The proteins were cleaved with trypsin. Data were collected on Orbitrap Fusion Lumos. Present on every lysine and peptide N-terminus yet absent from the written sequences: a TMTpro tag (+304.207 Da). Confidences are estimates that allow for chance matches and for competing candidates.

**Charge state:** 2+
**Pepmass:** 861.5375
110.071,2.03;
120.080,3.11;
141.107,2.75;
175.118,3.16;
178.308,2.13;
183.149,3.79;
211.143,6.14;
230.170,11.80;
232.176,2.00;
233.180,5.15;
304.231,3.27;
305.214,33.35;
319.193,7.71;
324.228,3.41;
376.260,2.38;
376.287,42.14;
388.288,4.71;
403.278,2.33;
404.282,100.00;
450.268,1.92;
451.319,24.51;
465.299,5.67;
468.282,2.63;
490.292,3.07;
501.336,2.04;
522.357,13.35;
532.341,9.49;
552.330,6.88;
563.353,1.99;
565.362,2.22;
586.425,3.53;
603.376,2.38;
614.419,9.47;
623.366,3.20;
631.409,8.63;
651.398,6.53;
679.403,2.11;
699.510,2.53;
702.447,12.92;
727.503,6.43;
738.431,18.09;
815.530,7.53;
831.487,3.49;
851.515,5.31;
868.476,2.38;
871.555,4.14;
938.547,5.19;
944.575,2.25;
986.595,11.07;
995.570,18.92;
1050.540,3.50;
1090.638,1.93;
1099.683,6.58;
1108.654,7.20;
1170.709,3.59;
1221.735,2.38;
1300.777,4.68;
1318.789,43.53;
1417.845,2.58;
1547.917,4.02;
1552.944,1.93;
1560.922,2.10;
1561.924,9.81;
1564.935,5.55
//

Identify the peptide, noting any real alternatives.
VPLIGSLSEAK
Estimated probability: 99%
Runners-up: none

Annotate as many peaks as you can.
451.319 y1; 522.357 y2; 651.398 y3; 738.431 y4; 851.515 y5; 938.547 y6; 995.570 y7; 1108.654 y8; 1221.735 y9; 1318.789 y10; 404.282 b1; 501.336 b2; 614.419 b3; 727.503 b4; 871.555 b6; 1090.638 y8-H2O; 1300.777 y10-H2O; 376.287 a1; 586.425 a3; 699.510 a4; 183.149 PL-CO internal; 211.143 PL internal; 324.228 PLI internal; 468.282 PLIGS internal; 305.214 intact tag